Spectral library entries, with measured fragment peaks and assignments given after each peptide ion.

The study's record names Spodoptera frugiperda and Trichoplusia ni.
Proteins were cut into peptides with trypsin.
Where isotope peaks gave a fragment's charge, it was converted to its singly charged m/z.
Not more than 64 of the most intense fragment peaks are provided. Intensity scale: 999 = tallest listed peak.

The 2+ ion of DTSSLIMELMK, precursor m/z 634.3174
```
120.081|377,
125.090|68,
126.729|67,
144.065|416,
153.032|78,
189.087|580 <a2>,
199.072|343 <b2-H2O>,
217.082|640 <b2>,
261.091|112 <ME internal>,
268.093|99,
277.084|95,
278.155|194 <y2>,
286.104|197 <b3-H2O>,
355.127|155,
373.136|213 <b4-H2O>,
374.176|211 <IME internal>,
391.240|150 <y3>,
520.283|157 <y4>,
562.231|101,
589.298|602,
651.318|694 <y5>,
757.909|105,
764.400|999 <y6>,
877.490|288 <y7>,
964.519|450 <y8>,
965.538|141,
1007.450|123,
1051.553|837 <y9>,
1154.522|165
```
Chance of being right: 0.99

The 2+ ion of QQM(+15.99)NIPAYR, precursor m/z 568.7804
```
123.971|10,
129.066|15,
129.102|16,
130.066|11,
144.266|11,
146.092|20,
158.291|11,
159.091|74,
159.781|10,
168.556|11,
175.118|66 <y1>,
190.648|11,
211.120|19,
222.087|14,
239.113|51 <b2-H2O>,
240.098|81 <b2-NH3>,
257.124|14 <b2>,
262.085|28 <M(+15.99)N internal>,
290.255|13,
340.161|23 <b3-CH4SO>,
370.107|16,
373.116|17,
375.169|17 <M(+15.99)NI internal>,
382.173|13,
387.134|73 <b3-NH3>,
409.218|56 <y3>,
435.196|68,
439.133|16,
456.155|79,
473.186|58,
484.154|18,
489.247|53 <y4-NH3>,
495.747|17,
501.176|106 <b4-NH3>,
505.242|16,
506.273|999 <y4>,
519.261|55,
520.251|21,
551.750|19,
560.786|16,
586.264|24,
603.286|16,
613.279|16 <b5-H2O>,
614.264|82 <b5-NH3>,
619.357|80 <y5>,
732.321|18,
733.401|132 <y6>,
734.392|16,
816.438|151 <y7-CH4SO>,
880.436|132 <y7>,
957.099|16,
1009.513|19,
1054.544|474,
1118.541|623
```
Chance of being right: 0.99